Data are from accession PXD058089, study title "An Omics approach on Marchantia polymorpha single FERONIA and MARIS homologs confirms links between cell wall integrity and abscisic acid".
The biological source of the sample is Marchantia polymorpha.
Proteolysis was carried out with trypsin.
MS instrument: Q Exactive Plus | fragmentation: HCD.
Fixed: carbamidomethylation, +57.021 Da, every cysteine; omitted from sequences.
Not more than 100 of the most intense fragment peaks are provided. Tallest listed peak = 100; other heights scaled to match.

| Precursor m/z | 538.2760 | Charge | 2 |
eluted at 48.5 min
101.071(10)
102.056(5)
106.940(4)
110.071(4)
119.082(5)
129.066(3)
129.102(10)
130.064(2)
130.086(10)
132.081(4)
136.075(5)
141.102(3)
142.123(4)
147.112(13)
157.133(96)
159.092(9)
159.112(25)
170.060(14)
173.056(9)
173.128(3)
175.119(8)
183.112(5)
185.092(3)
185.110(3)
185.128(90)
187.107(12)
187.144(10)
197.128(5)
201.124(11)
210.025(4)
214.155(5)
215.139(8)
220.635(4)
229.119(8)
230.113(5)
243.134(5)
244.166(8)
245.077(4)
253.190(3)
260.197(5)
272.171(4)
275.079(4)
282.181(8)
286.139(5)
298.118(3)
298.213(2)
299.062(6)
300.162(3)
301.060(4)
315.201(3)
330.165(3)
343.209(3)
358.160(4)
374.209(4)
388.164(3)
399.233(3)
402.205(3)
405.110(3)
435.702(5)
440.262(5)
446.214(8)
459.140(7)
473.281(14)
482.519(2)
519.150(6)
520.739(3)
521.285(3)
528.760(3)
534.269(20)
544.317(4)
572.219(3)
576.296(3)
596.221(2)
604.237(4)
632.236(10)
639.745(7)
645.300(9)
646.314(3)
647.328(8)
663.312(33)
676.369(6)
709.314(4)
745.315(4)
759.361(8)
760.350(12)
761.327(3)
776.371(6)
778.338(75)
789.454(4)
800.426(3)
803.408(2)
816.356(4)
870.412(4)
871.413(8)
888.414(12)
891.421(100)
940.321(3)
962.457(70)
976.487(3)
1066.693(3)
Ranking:
1) IALDECNIK | 0.99
Formula: C45H78N12O16S
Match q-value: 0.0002
Fragment assignments: 102.056 [imm E] | 129.102 [y1-H2O] | 130.086 [y1-NH3] | 147.112 [y1] | 157.133 [a2] | 185.128 [b2] | 201.124 [internal LD-CO] | 229.119 [internal LD] | 245.077 [internal DE] | 260.197 [y2] | 275.079 [internal CN] | 298.213 [b3] | 358.160 [internal LDE] | 388.164 [internal CNI] | 405.110 [internal DEC] | 446.214 [y7++] | 519.150 [internal DECN] | 534.269 [y4] | 645.300 [y5-H2O] | 663.312 [y5] | 778.338 [y6] | 816.356 [b7] | 891.421 [y7] | 962.457 [y8]